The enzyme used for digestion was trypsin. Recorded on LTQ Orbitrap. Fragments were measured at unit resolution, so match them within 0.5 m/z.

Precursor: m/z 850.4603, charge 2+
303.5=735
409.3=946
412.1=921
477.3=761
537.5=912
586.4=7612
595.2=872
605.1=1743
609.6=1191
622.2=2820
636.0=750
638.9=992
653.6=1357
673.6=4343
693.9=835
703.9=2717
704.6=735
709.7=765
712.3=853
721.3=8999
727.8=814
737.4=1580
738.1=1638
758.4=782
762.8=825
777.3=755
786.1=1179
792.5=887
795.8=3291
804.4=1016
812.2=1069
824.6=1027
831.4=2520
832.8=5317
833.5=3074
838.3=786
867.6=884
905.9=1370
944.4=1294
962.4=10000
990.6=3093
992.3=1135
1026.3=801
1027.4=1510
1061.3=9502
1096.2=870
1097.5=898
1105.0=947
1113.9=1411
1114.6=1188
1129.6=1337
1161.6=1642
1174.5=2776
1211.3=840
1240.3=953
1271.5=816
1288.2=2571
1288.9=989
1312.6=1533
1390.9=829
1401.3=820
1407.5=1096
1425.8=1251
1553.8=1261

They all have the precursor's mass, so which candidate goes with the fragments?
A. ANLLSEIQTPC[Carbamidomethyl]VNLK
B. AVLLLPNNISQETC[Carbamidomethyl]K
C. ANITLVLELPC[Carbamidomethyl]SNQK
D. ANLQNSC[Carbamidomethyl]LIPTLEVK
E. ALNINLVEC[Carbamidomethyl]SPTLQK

E, namely ALNINLVEC[Carbamidomethyl]SPTLQK.

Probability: 99%
Peak labels: 412.1 (b(4)) | 586.4 (y(5)) | 622.2 (b(6)-NH3) | 636.0 (y(11)-H2O++) | 673.6 (y(6)) | 721.3 (b(7)-NH3) | 758.4 (y(13)++) | 833.5 (y(7)) | 867.6 (b(8)) | 944.4 (y(8)-H2O) | 962.4 (y(8)) | 1027.4 (b(9)) | 1061.3 (y(9)) | 1097.5 (b(10)-NH3) | 1114.6 (b(10)) | 1174.5 (y(10)) | 1271.5 (y(11)-NH3) | 1312.6 (b(12)) | 1407.5 (b(13)-H2O) | 1425.8 (b(13)) | 1553.8 (b(14))